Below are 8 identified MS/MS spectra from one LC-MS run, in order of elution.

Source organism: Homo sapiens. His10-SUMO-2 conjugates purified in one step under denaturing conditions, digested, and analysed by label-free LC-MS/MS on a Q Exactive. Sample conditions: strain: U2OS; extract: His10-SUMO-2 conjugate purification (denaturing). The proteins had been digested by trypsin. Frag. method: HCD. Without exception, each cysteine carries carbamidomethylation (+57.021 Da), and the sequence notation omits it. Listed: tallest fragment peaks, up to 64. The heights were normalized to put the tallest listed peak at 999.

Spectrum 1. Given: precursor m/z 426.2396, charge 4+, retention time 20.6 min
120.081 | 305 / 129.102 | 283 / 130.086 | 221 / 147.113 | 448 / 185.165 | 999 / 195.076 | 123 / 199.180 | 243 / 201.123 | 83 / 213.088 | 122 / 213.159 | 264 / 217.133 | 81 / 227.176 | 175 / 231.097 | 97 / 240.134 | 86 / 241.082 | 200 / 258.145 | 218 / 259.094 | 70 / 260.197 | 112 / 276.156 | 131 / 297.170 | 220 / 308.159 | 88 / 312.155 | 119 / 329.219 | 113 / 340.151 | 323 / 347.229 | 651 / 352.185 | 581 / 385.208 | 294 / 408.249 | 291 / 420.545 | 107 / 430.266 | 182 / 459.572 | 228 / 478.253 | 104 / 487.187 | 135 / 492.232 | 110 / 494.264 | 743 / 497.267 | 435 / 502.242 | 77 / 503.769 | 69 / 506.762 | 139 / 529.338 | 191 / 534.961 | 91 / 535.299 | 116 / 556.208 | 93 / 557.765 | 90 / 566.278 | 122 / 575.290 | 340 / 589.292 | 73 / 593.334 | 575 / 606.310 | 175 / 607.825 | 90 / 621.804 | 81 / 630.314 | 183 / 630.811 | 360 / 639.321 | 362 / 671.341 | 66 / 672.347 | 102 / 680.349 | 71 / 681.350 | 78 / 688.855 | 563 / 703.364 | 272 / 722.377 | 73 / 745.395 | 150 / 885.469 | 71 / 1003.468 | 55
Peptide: VLLVQHQRVHSEEK
Confidence: 0.99
Intensity explained: 41%
Source protein: Zinc finger protein 275 (ZNF275, Q9NSD4)
Organism: Homo sapiens
Assigned peaks: 129.102 [y1-18], 130.086 [y1-17], 147.113 [y1], 185.165 [a2], 213.159 [b2], 258.145 [y2-18], 276.156 [y2], 459.572 [y11^3+], 492.232 [y4], 497.267 [y12^3+], 506.762 [y8^2+], 534.961 [y13^3+], 535.299 [y13^3+ M+1], 575.290 [y9^2+], 630.314 [y10-18^2+], 630.811 [y10-17^2+], 639.321 [y10^2+], 688.855 [y11^2+], 745.395 [y12^2+]

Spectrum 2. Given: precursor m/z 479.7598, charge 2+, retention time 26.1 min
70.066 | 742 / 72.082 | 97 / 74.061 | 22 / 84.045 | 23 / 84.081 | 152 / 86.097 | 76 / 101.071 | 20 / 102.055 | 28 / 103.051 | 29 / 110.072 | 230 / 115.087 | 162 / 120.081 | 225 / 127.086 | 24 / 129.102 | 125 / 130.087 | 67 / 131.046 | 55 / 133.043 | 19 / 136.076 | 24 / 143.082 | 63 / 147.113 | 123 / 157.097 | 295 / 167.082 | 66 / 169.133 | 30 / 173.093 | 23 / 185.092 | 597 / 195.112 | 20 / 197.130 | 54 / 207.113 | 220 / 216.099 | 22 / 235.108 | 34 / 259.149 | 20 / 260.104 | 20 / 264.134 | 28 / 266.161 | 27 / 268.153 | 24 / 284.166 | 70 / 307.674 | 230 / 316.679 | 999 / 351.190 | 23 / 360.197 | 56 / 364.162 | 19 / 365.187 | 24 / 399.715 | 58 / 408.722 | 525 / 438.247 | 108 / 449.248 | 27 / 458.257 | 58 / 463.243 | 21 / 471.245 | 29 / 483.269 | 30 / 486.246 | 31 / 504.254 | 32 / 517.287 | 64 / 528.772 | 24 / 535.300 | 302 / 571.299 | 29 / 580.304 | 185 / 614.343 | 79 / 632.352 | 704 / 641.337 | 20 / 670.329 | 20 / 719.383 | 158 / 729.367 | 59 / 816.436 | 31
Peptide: (+43.01)-VPSPPPGHK
Confidence: 0.99
Intensity explained: 75%
Source protein: DNA topoisomerase 1 (TOP1, P11387)
Organism: Homo sapiens
Assigned peaks: 70.066 [P immonium], 72.082 [V immonium], 84.081 [K-17 immonium], 110.072 [H immonium], 115.087 [a1], 129.102 [y1-18], 130.087 [y1-17], 143.082 [b1], 147.113 [y1], 157.097 [int(PS-28)], 167.082 [int(PS-18)], 185.092 [int(PS)], 195.112 [int(PP)], 266.161 [y2-18], 268.153 [y5^2+], 316.679 [y6^2+], 351.190 [y7-18^2+], 360.197 [y7^2+], 399.715 [y8-18^2+], 408.722 [y8^2+], 438.247 [y4], 471.245 [p-17^2+], 486.246 [int(PPPGH)], 535.300 [y5], 632.352 [y6], 719.383 [y7], 816.436 [y8]

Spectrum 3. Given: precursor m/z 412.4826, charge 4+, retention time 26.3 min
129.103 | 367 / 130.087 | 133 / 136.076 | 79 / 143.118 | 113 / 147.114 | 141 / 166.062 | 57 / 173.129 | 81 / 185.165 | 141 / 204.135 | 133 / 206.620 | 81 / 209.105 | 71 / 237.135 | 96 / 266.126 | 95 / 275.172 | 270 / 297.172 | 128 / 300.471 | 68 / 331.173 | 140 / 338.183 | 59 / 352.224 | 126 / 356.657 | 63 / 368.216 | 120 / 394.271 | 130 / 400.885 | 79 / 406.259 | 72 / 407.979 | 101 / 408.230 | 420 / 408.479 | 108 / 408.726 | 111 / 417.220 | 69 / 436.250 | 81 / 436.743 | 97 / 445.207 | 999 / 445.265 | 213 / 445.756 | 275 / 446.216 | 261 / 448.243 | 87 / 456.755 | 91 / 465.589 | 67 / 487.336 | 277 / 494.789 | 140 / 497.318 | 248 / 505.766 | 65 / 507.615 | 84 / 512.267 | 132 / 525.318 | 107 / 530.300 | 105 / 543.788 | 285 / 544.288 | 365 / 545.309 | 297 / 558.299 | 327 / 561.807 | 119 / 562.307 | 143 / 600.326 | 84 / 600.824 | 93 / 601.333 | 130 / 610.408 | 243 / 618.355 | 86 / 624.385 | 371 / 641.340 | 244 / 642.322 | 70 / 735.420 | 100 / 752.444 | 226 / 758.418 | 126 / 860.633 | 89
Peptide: RSSNLTVHQVIHAGK
Confidence: 0.99
Intensity explained: 51%
Source protein: Zinc finger protein 616 (ZNF616, Q08AN1)
Organism: Homo sapiens
Assigned peaks: 129.103 [y1-18], 130.087 [y1-17], 147.114 [y1], 204.135 [y2], 206.620 [y4^2+], 209.105 [int(HA)], 237.135 [int(VH)], 266.126 [int(HQ)], 275.172 [y3], 297.172 [y8^3+], 331.173 [b3], 338.183 [int(TVH)], 368.216 [y7-17^2+], 407.979 [p-18^4+], 408.230 [p-17^4+], 408.479 [p-17^4+ M+1], 408.726 [p-17^4+ M+2], 436.743 [y8-17^2+], 448.243 [b8^2+], 494.789 [y9^2+], 512.267 [b9^2+], 525.318 [y5], 545.309 [y10^2+], 558.299 [b5], 561.807 [b10^2+], 562.307 [b10^2+ M+1], 618.355 [b11^2+], 624.385 [y6], 641.340 [b6-18], 642.322 [b6-17], 735.420 [y7-17], 752.444 [y7], 758.418 [b7]

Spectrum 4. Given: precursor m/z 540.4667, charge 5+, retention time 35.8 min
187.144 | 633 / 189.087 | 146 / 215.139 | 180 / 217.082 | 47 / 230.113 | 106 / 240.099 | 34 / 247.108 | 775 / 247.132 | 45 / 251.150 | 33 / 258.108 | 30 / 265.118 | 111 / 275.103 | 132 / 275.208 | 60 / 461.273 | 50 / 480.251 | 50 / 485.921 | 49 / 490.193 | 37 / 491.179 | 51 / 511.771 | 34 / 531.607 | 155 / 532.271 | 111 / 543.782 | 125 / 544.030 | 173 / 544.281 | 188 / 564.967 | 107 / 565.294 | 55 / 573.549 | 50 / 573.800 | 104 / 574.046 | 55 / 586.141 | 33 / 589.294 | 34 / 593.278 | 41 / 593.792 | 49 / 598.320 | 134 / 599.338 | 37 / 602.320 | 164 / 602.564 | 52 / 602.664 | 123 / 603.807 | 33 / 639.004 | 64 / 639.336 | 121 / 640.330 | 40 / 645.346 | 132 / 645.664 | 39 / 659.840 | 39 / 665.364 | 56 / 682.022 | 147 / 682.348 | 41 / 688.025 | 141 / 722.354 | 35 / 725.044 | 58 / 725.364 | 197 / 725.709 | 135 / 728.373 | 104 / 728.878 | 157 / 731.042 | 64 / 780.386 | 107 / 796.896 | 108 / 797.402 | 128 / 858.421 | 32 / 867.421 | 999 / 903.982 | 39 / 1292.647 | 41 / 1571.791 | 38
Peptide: EYDTQEQLVHHINNEHIHGEKK
Confidence: 0.90
Intensity explained: 22%
Source protein: Zinc finger protein GLI2 (GLI2, P10070)
Organism: Homo sapiens
Assigned peaks: 265.118 [a2], 275.103 [b2-18], 275.208 [y2], 461.273 [y4], 480.251 [y8-18^2+], 485.921 [y12^3+], 491.179 [b4-18], 531.607 [y13^3+], 598.320 [y5], 602.320 [y15^3+], 659.840 [y11^2+], 688.025 [y17^3+], 728.373 [y12^2+], 728.878 [y12^2+ M+1], 796.896 [y13^2+], 797.402 [y13^2+ M+1]

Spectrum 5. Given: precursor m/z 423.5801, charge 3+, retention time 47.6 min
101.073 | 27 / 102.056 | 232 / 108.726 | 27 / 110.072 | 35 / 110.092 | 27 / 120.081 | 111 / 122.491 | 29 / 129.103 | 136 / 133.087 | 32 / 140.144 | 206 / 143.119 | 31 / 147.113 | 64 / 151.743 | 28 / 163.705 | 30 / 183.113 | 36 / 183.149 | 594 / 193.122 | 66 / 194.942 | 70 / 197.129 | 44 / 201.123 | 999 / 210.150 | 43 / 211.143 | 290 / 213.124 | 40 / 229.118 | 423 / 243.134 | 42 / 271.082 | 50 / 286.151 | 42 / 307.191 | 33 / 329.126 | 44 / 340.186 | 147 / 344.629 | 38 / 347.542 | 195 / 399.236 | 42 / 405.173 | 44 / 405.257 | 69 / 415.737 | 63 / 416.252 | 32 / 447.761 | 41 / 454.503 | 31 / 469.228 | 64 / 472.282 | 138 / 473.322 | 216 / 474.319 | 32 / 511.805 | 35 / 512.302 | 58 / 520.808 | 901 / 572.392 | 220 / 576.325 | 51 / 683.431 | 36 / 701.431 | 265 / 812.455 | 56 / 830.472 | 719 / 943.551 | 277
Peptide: VEPLEEVARVK
Confidence: 0.99
Intensity explained: 82%
Source protein: Zinc finger protein 646 (ZNF646, O15015)
Organism: Homo sapiens
Assigned peaks: 102.056 [E immonium], 129.103 [y1-18], 147.113 [y1], 183.149 [int(PL-28)], 201.123 [a2], 211.143 [int(PL)], 229.118 [b2], 243.134 [int(LE)], 340.186 [int(EPL)], 347.542 [y9^3+], 415.737 [y7^2+], 469.228 [int(EPLE)], 472.282 [y8^2+], 473.322 [y4], 511.805 [y9-18^2+], 512.302 [y9-17^2+], 520.808 [y9^2+], 572.392 [y5], 576.325 [y10-18^2+], 683.431 [y6-18], 701.431 [y6], 812.455 [y7-18], 830.472 [y7], 943.551 [y8]

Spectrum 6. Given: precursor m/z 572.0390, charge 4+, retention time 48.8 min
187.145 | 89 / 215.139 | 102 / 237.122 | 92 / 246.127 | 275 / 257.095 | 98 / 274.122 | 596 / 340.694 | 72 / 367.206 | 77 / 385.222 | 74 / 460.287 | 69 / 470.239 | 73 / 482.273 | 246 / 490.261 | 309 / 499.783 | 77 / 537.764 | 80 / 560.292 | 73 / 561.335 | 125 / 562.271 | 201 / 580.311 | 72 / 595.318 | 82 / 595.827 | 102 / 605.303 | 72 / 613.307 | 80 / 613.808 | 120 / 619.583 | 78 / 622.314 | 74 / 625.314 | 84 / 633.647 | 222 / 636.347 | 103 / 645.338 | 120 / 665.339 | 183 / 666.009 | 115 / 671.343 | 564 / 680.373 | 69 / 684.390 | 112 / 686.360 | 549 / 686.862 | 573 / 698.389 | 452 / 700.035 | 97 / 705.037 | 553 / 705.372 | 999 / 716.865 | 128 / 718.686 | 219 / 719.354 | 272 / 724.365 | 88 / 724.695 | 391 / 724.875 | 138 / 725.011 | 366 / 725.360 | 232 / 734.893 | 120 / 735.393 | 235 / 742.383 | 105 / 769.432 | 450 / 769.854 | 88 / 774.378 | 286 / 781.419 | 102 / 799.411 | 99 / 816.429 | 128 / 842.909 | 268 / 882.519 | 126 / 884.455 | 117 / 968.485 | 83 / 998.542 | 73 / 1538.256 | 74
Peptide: LCLTLHN(+0.98)NEGSYLAHTQGKK
Confidence: 0.90
Other contenders: LCLTLHNN(+0.98)EGSYLAHTQGKK, 0.05
The fragments leave the site open.
Intensity explained: 37%
Source protein: Splicing factor 3A subunit 2 (SF3A2, Q15428)
Organism: Homo sapiens
Assigned peaks under the best match: 246.127 [a2], 274.122 [b2], 340.694 [y6-18^2+], 385.222 [y7^2+], 460.287 [y4], 470.239 [b4-18], 561.335 [y5], 562.271 [y15^3+], 595.318 [y11^2+], 633.647 [y17^3+], 671.343 [y18^3+], 680.373 [y6-18], 698.389 [y6], 716.865 [y13^2+], 724.695 [y19^3+], 769.432 [y7], 774.378 [y14^2+], 842.909 [y15^2+], 882.519 [y8]

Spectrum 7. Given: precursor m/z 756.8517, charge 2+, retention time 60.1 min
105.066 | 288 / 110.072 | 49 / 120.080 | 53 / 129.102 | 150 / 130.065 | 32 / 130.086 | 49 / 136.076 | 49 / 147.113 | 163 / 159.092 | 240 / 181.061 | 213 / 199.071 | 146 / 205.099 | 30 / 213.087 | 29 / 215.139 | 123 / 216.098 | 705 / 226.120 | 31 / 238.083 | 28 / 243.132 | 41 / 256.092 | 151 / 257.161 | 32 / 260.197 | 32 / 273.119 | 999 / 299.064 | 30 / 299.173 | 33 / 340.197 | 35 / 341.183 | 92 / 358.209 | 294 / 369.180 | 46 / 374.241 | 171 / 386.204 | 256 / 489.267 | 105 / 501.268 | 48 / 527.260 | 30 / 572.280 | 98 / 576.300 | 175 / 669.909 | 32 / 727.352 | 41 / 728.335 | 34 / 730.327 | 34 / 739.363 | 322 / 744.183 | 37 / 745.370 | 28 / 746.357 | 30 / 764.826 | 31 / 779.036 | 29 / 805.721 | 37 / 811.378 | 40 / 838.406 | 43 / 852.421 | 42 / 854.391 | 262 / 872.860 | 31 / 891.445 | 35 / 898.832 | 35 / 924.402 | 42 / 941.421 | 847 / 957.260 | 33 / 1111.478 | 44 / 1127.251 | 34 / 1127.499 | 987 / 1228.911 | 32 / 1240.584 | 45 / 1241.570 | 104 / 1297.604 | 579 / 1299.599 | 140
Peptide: SQGLWSDYSDNLK
Confidence: 0.99
Intensity explained: 77%
Source protein: Zinc finger protein 250 (ZNF250, P15622)
Organism: Homo sapiens
Assigned peaks: 129.102 [y1-18], 130.086 [y1-17], 136.076 [Y immonium], 147.113 [y1], 159.092 [W immonium], 199.071 [b2-17], 216.098 [b2], 256.092 [b3-17], 260.197 [y2], 273.119 [b3], 299.173 [int(QGL)], 358.209 [a4], 369.180 [b4-17], 374.241 [y3], 386.204 [b4], 489.267 [y4], 572.280 [b5], 576.300 [y5], 739.363 [y6], 854.391 [y7], 924.402 [y8-17], 941.421 [y8], 1127.499 [y9], 1240.584 [y10], 1297.604 [y11]

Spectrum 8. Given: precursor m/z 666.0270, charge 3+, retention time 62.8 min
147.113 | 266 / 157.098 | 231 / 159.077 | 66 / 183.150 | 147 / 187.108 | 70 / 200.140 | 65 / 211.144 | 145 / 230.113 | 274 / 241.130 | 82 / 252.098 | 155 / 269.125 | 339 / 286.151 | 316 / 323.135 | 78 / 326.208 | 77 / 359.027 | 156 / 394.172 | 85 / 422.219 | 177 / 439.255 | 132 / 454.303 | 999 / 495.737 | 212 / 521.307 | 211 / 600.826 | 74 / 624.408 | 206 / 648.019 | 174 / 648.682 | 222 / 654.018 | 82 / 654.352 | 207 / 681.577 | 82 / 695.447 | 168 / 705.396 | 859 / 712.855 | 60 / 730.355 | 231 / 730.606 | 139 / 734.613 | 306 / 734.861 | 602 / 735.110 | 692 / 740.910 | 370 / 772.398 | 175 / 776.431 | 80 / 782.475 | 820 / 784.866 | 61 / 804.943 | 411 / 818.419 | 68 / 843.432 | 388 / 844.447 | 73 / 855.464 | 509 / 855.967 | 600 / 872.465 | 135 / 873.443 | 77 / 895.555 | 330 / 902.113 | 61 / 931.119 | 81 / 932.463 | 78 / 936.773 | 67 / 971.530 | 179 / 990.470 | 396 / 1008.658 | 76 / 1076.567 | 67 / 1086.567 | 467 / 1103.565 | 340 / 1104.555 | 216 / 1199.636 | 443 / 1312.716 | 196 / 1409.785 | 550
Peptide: (+43.01)-NKTGAAPIIDVVRSGYYK selected as M+1
Confidence: 0.90
Intensity explained: 39%
Source protein: Large ribosomal subunit protein uL15 (RPL27A, P46776)
Organism: Homo sapiens
Assigned peaks: 147.113 [y1], 230.113 [int(TGA)], 269.125 [b2-17], 286.151 [b2], 439.255 [int(PIID)], 705.396 [y12^2+], 740.910 [y13^2+], 776.431 [y14^2+], 804.943 [y15^2+], 855.464 [y16^2+], 855.967 [y16^2+ M+1], 872.465 [y7], 971.530 [y8], 1086.567 [y9], 1199.636 [y10], 1312.716 [y11], 1409.785 [y12]